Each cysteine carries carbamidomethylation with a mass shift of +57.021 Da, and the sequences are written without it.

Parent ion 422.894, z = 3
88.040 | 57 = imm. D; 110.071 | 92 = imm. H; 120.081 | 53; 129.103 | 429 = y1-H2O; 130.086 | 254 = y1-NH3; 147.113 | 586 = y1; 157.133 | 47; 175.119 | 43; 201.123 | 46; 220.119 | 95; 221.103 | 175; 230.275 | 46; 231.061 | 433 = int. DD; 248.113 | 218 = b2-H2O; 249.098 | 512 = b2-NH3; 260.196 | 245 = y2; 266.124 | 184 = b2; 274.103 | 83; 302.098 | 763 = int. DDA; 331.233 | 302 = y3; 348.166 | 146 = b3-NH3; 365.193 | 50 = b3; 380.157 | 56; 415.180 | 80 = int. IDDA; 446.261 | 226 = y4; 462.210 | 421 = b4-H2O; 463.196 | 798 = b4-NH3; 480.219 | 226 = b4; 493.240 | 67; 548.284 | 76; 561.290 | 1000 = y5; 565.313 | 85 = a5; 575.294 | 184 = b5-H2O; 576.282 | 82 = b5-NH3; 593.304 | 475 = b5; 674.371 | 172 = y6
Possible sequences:
* QHVDLIDDALK | firm
PTMs: none; Elemental formula: C55H91N15O19; Calculated mass: 1265.6616 Da; Cleavages seen: 9 of 10; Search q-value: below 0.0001; Source protein: Ribosome recycling factor (frr, A0ACD4B1T8); Precursor neutral mass: 1265.660 Da; Order not shown by the fragments: Q1-H2

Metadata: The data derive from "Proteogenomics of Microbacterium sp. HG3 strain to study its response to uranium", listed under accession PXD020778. The biological material was derived from Microbacterium sp. The sample: strain: HG3. Proteins were digested with trypsin. Tandem mass spectra were obtained on Q Exactive HF.